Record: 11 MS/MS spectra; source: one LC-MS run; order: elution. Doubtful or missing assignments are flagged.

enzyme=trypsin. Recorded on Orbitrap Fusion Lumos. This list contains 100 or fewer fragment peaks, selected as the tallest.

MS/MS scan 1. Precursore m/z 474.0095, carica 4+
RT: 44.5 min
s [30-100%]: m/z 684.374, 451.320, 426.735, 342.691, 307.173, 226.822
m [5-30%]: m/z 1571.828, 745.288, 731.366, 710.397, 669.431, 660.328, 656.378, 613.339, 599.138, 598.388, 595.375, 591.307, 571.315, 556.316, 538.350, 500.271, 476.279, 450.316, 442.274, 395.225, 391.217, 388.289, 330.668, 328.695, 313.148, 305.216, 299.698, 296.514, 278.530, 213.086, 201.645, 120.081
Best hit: (tmtpro)-HNGAPAFSPDGSK(tmtpro)
Assignment confidence: 0.99
PTMs: a TMTpro tag on the N-terminus and a TMTpro tag on K13; Calculated monoisotopic mass: 1892.0038 Da; Share of listed intensity explained: 63%; Bond coverage: 11 of 12; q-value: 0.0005; Stretches of unproven order: S8-P9
Peak annotations:
mz,ion
451.320,y1
538.350,y2
595.375,y3
710.397,y4
442.274,b1
556.316,b2
613.339,b3
307.173,b3++
684.374,b4
342.691,b4++
391.217,b5++
426.735,b6++
500.271,b7++
395.225,y5-H2O++
656.378,a4
213.086,PD internal
120.081,immonium F
305.216,whole tag

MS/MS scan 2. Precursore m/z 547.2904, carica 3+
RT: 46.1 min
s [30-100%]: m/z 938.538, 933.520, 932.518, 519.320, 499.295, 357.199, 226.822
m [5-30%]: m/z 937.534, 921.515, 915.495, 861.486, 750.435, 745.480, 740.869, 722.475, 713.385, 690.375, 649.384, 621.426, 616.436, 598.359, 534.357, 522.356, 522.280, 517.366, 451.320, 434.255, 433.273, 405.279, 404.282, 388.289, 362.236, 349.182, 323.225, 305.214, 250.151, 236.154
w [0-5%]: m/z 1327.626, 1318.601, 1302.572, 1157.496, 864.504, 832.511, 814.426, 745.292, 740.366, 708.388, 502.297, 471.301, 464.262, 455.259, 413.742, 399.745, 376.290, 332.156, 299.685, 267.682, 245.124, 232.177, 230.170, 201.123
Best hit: (ac)-ATQSSPVITDM(ox)K(tmtpro)
Assignment confidence: 0.90
PTMs: acetylation on the N-terminus, oxidation on M11 and a TMTpro tag on K12; Calculated monoisotopic mass: 1638.8459 Da; Share of listed intensity explained: 26%; Bond coverage: 5 of 11; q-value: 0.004; Stretches of unproven order: A1-V7
Peak annotations:
mz,ion
451.320,y1
598.359,y2
299.685,y2++
713.385,y3
357.199,y3++
814.426,y4
464.262,y5++
534.357,y2-CH4SO
267.682,y2-CH4SO++
649.384,y3-CH4SO
750.435,y4-CH4SO
455.259,y5-H2O++
305.214,whole tag
Probable co-eluting peptide: (tmtpro)-VLVESSR (2+, m/z 547.33): y3 349.182, b2 517.366, b3 616.436, b4 745.480, b5 832.511

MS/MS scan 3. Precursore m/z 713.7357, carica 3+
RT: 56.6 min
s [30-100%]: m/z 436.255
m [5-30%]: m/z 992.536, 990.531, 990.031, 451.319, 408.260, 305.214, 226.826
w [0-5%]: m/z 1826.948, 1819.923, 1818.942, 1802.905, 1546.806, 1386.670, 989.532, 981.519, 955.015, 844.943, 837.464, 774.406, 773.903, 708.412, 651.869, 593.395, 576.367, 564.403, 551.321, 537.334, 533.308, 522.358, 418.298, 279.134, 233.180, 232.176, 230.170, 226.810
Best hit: (tmtpro)-LTGIRVENDEDAAK(tmtpro)
Assignment confidence: 0.90
PTMs: a TMTpro tag on the N-terminus and a TMTpro tag on K14; Calculated monoisotopic mass: 2138.1828 Da; Share of listed intensity explained: 16%; Bond coverage: 8 of 13; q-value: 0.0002; Stretches of unproven order: T2-G3, I4-E7, N8-D9
Peak annotations:
mz,ion
451.319,y1
522.358,y2
593.395,y3
708.412,y4
837.464,y5
418.298,b1
576.367,b3
537.334,b7++
651.869,b9++
1546.806,b11
773.903,b11++
844.943,b13++
305.214,whole tag
774.406,b11++ M+1

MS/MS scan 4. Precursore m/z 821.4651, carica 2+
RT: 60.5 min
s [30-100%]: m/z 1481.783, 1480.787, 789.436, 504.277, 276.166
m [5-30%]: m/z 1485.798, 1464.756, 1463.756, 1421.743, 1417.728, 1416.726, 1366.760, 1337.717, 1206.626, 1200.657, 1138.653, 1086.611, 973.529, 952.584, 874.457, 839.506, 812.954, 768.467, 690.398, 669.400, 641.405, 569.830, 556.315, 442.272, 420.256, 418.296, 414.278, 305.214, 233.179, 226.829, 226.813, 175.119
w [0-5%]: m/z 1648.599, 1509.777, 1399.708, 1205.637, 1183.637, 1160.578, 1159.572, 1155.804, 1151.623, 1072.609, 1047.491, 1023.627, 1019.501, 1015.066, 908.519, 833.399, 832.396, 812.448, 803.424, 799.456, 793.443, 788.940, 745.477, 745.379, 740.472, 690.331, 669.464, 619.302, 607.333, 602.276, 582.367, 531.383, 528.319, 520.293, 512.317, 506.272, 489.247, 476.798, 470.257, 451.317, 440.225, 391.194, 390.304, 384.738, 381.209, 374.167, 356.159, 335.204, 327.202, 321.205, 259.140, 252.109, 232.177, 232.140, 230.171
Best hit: (tmtpro)-HNIVAIADIDTR
Assignment confidence: 0.99
PTMs: a TMTpro tag on the N-terminus; Calculated monoisotopic mass: 1640.9171 Da; Share of listed intensity explained: 51%; Bond coverage: 11 of 11; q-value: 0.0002; Stretches of unproven order: none
Peak annotations:
mz,ion
175.119,y1
276.166,y2
391.194,y3
504.277,y4
619.302,y5
803.424,y7
874.457,y8
973.529,y9
1086.611,y10
1200.657,y11
442.272,b1
556.315,b2
669.400,b3
768.467,b4
839.506,b5
952.584,b6
476.798,b6++
1023.627,b7
512.317,b7++
1138.653,b8
569.830,b8++
1366.760,b10
259.140,y2-NH3
374.167,y3-NH3
602.276,y5-NH3
1183.637,y11-NH3
414.278,a1
528.319,a2
641.405,a3
740.472,a4
812.954,precursor-NH3++
327.202,NIV internal
305.214,whole tag

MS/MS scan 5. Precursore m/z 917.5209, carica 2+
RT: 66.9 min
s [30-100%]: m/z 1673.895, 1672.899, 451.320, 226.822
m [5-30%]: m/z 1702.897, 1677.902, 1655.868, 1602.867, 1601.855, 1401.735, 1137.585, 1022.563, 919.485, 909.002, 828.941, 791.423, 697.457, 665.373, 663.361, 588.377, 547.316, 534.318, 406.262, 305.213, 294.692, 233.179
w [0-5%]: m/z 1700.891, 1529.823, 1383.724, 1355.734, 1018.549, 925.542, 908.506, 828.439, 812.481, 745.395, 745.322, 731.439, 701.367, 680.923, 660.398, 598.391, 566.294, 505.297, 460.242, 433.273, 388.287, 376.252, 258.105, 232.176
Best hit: (tmtpro)-AEFVRDDVFK(tmtpro)
Assignment confidence: 0.99
PTMs: a TMTpro tag on the N-terminus and a TMTpro tag on K10; Calculated monoisotopic mass: 1833.0282 Da; Share of listed intensity explained: 23%; Bond coverage: 6 of 9; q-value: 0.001; Stretches of unproven order: F3-D6
Peak annotations:
mz,ion
451.320,y1
598.391,y2
697.457,y3
812.481,y4
665.373,y8++
376.252,b1
505.297,b2
1022.563,b6
1137.585,b7
1383.724,b9
1355.734,a9
908.506,precursor-H2O++
909.002,precursor-NH3++
305.213,whole tag

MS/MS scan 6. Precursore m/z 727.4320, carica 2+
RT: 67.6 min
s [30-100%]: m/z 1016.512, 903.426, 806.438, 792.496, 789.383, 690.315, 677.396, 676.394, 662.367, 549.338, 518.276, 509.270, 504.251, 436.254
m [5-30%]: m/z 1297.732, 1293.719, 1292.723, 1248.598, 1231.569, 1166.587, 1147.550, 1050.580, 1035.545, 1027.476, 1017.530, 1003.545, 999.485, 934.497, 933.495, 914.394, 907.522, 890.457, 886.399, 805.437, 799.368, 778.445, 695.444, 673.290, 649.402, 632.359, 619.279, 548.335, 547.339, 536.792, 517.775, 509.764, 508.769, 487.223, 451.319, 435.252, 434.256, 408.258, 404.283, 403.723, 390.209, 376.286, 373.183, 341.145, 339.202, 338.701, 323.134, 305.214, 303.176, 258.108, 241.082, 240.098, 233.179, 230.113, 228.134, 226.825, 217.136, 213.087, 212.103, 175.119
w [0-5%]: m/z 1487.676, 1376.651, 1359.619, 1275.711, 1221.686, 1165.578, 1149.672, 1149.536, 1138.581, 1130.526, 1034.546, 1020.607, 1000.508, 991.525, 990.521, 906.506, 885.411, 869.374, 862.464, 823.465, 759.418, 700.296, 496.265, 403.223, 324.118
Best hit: (tmtpro)-ELDPMIK(tmtpro)
Assignment confidence: 0.45
Runners-up: (tmtpro)-ELDPMLK(tmtpro), 0.45
The sequence fits with Ile and with Leu.
Peak annotations for the first candidate:
mz,ion
451.319,y1
695.444,y3
792.496,y4
907.522,y5
1020.607,y6
434.256,b1
547.339,b2
662.367,b3
759.418,b4
890.457,b5
1003.545,b6
862.464,a5
305.214,whole tag
Probable co-eluting peptide: (tmtpro)-MIQEQTMLNVADNSGAR (3+, m/z 728.03): y1 175.119, y3 303.176, y4 390.209, y5 504.251, b2 549.338, y6 619.279, b3 677.396, y7 690.315, y8 789.383, b4 806.438, y9 903.426, b5 934.497, y10 1016.512, b6 1035.545, y11 1147.550, b7 1166.587, y12 1248.598, y13 1376.651

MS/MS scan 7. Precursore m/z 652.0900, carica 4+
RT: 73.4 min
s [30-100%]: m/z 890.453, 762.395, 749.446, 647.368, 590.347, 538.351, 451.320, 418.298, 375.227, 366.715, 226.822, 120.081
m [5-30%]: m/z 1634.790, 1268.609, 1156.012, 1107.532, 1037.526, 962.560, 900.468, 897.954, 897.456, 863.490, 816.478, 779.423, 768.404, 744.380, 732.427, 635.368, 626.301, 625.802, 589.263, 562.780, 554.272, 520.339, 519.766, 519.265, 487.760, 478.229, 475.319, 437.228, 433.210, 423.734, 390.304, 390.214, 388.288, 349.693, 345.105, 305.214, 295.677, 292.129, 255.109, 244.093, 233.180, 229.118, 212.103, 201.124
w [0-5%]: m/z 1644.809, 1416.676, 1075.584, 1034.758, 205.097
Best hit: (tmtpro)-IGDGDQFSSGFVEVNPNSK(tmtpro)
Assignment confidence: 0.99
PTMs: a TMTpro tag on the N-terminus and a TMTpro tag on K19; Calculated monoisotopic mass: 2604.3317 Da; Share of listed intensity explained: 72%; Bond coverage: 13 of 18; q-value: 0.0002; Stretches of unproven order: S8-G10, F11-E13, P16-N17
Peak annotations:
mz,ion
451.320,y1
538.351,y2
749.446,y4
375.227,y4++
863.490,y5
962.560,y6
418.298,b1
475.319,b2
590.347,b3
647.368,b4
762.395,b5
890.453,b6
1037.526,b7
1268.609,b10
520.339,y2-H2O
635.368,y3-NH3
732.427,y4-NH3
366.715,y4-NH3++
423.734,y5-NH3++
744.380,b5-H2O
1107.532,b8-NH3
390.304,a1
201.124,VE-CO internal
205.097,GF internal
212.103,NP internal
229.118,VE internal
244.093,DQ internal
292.129,SGF internal
345.105,GDGD internal
433.210,GFVE internal
120.081,immonium F
305.214,whole tag

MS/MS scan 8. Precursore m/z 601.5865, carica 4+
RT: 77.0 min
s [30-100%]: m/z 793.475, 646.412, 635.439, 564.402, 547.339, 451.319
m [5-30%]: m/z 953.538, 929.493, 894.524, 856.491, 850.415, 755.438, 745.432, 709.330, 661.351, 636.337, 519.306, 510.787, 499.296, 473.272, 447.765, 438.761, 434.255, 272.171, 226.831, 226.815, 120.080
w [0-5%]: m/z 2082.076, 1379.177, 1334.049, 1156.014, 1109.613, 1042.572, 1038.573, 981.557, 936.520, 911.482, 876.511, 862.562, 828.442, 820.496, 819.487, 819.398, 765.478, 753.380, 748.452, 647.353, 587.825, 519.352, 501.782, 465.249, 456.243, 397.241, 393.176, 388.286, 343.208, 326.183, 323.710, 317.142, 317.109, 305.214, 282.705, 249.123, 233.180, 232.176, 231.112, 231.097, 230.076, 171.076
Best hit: (tmtpro)-EIVFTSGATESDNLAIK(tmtpro)
Assignment confidence: 0.99
PTMs: a TMTpro tag on the N-terminus and a TMTpro tag on K17; Calculated monoisotopic mass: 2402.3190 Da; Share of listed intensity explained: 65%; Bond coverage: 12 of 16; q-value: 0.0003; Stretches of unproven order: T9-D12, N13-L14
Peak annotations:
mz,ion
451.319,y1
564.402,y2
282.705,y2++
635.439,y3
862.562,y5
434.255,b1
547.339,b2
646.412,b3
793.475,b4
894.524,b5
981.557,b6
1038.573,b7
1109.613,b8
876.511,b5-H2O
765.478,a4
230.076,DN internal
231.097,TE internal
231.112,FT-H2O internal
249.123,FT internal
317.109,SDN internal
317.142,TSGA internal
393.176,FTSG internal
120.080,immonium F
305.214,whole tag

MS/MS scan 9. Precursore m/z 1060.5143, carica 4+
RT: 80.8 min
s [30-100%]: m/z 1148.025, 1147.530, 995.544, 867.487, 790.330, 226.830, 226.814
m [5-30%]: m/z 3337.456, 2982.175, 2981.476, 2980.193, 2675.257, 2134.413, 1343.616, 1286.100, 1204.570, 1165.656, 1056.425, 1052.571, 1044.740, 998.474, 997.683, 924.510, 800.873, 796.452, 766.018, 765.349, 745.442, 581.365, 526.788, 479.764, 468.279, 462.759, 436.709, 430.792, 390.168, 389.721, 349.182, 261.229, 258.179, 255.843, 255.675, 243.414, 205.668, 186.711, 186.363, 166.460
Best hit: (tmtpro)-YLSQAGAGLM(ox)ELDYLPSDK(tmtpro)VYEDEHPNDDSSR
Assignment confidence: 0.90
PTMs: a TMTpro tag on the N-terminus, oxidation on M10 and a TMTpro tag on K19; Calculated monoisotopic mass: 4238.0247 Da; Share of listed intensity explained: 42%; Bond coverage: 12 of 31; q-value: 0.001; Stretches of unproven order: S3-Q4, M10-L15, P16-D23, E24-H25, P26-D29, S30-R32
Peak annotations:
mz,ion
349.182,y3
790.330,y7
1056.425,y9
1147.530,y17++
765.349,y17+++
468.279,b1
581.365,b2
796.452,b4
867.487,b5
924.510,b6
995.544,b7
1052.571,b8
1165.656,b9
390.168,LM(ox)E internal
1148.025,y17++ M+1

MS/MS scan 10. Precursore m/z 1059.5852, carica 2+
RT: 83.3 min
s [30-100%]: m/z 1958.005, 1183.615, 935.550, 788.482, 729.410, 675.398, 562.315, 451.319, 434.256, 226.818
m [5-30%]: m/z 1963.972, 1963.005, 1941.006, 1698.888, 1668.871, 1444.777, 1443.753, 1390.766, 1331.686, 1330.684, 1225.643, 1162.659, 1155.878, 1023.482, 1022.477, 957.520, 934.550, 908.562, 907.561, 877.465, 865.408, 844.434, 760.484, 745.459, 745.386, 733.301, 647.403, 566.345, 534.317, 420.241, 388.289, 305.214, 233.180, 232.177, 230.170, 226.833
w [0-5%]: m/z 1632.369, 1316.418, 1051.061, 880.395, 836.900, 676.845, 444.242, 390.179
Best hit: (tmtpro)-EQIIFPEIDYDK(tmtpro)
Assignment confidence: 0.99
PTMs: a TMTpro tag on the N-terminus and a TMTpro tag on K12; Calculated monoisotopic mass: 2117.1542 Da; Share of listed intensity explained: 67%; Bond coverage: 10 of 11; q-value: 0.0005; Stretches of unproven order: P6-E7
Peak annotations:
mz,ion
451.319,y1
566.345,y2
729.410,y3
844.434,y4
957.520,y5
1183.615,y7
1330.684,y8
434.256,b1
562.315,b2
675.398,b3
788.482,b4
935.550,b5
534.317,a2
647.403,a3
760.484,a4
907.561,a5
1051.061,precursor-NH3++
733.301,PEIDYD internal
305.214,whole tag
908.562,a5 M+1
1331.686,y8 M+1

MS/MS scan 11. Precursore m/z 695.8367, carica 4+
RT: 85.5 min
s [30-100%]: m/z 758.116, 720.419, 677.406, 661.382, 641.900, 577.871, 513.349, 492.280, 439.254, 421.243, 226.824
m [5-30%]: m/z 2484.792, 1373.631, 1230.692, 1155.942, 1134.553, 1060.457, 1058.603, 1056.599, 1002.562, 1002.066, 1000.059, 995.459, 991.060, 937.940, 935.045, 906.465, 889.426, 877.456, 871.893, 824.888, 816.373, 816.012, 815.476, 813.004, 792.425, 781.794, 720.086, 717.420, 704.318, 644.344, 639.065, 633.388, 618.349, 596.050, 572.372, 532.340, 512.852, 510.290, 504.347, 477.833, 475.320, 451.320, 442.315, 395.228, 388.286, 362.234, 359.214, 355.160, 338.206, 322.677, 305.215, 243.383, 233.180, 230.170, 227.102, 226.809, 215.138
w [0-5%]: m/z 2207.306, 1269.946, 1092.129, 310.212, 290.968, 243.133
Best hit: (tmtpro)-GLGEMNPEQLWETTMDPESRR
Assignment confidence: 0.99
PTMs: a TMTpro tag on the N-terminus; Calculated monoisotopic mass: 2779.3230 Da; Share of listed intensity explained: 20%; Bond coverage: 9 of 20; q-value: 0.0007; Stretches of unproven order: P7-E8, Q9-L10, W11-D16, P17-R21
Peak annotations:
mz,ion
644.344,y5
322.677,y5++
704.318,y11++
824.888,y13++
937.940,y15++
362.234,b1
475.320,b2
532.340,b3
661.382,b4
792.425,b5
906.465,b6
816.373,y13-NH3++
504.347,a3
633.388,a4
305.215,whole tag